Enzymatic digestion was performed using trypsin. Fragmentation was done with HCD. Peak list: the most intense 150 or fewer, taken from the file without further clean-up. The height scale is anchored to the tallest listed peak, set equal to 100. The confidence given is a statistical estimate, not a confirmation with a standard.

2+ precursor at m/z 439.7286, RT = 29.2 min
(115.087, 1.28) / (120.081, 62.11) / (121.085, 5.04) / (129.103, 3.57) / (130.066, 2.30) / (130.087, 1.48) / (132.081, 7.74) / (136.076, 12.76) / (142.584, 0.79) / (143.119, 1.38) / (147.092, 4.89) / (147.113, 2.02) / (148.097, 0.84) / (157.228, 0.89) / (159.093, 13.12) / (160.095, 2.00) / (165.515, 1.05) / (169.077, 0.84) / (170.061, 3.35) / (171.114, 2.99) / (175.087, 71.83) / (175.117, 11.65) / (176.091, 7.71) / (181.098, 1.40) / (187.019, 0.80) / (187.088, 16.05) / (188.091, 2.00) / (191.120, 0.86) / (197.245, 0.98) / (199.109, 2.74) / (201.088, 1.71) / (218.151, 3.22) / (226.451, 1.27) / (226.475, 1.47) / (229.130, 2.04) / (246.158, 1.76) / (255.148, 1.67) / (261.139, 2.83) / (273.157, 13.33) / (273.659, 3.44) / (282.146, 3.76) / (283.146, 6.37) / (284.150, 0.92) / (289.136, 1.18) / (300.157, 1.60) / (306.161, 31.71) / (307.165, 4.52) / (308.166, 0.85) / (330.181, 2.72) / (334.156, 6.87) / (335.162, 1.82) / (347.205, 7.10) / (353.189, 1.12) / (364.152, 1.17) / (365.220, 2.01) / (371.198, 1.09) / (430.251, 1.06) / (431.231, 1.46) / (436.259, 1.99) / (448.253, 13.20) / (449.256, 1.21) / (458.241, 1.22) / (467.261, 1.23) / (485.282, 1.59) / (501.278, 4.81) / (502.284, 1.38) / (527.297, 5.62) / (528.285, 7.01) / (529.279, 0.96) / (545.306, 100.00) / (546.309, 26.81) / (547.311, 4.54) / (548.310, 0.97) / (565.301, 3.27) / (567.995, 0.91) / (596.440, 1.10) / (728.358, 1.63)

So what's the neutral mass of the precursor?
The m/z less the proton mass (1.00728), all multiplied by 2, is 877.443 Da.

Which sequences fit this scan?
FWPTTAR
Conf.: secure, 99%

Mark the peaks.
ion	m/z
immonium F	120.08
immonium F M+1	121.09
immonium W	159.09
immonium W M+1	160.10
int PT-CO	171.11
y1	175.12
int PT-H2O	181.10
int PT	199.11
y2-NH3	229.13
y2	246.16
y5 2+	273.16
y5 2+ M+1	273.66
int PTT-H2O	282.15
int PTT	300.16
a2	306.16
a2 M+1	307.17
a2 M+2	308.17
y3-NH3	330.18
b2	334.16
b2 M+1	335.16
y3	347.21
y4-NH3	431.23
y4	448.25
y4 M+1	449.26
y5-H2O	527.30
y5-NH3	528.29
y5	545.31
y5 M+1	546.31
y5 M+2	547.31
y5 M+3	548.31

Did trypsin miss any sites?
Zero missed sites.

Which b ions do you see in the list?
b2.

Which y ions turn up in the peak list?
y1, y2, y3, y4 and y5.

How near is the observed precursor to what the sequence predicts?
Calculated m/z 439.7296 implies an error of -2.3 ppm.